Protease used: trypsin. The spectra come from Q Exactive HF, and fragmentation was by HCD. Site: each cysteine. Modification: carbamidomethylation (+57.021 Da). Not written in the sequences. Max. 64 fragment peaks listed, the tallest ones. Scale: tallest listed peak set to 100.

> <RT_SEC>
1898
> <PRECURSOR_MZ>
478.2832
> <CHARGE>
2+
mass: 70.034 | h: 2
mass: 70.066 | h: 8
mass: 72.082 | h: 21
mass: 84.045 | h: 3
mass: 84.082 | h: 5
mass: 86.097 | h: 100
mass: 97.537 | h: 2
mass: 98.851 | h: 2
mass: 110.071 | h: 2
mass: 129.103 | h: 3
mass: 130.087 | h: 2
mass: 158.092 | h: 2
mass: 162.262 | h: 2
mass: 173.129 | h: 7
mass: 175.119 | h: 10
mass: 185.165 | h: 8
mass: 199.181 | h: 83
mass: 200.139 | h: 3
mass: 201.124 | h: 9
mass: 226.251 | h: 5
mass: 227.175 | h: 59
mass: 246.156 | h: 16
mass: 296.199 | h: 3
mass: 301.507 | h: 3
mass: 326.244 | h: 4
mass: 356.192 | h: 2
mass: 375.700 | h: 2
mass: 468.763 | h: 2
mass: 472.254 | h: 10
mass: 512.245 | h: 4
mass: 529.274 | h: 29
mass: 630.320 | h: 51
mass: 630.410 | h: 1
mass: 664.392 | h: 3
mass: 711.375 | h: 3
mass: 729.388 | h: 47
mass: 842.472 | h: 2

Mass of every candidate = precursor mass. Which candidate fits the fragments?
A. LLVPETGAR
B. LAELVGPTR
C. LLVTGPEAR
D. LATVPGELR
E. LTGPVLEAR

LLVTGPEAR, option C. b and y ion matches: 7 for A, 2 for B, 9 for C, 2 for D and 3 for E.

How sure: secure
Assigned peaks:
175.119 → y1
246.156 → y2
472.254 → y4
529.274 → y5
630.320 → y6
729.388 → y7
842.472 → y8
227.175 → b2
326.244 → b3
158.092 → y1-NH3
512.245 → y5-NH3
711.375 → y7-H2O
356.192 → y7-H2O(2+)
199.181 → a2
173.129 → internal-VT-CO
201.124 → internal-VT
70.066 → imm(P)
72.082 → imm(V)
84.045 → imm(E-H2O)
86.097 → imm(L/I)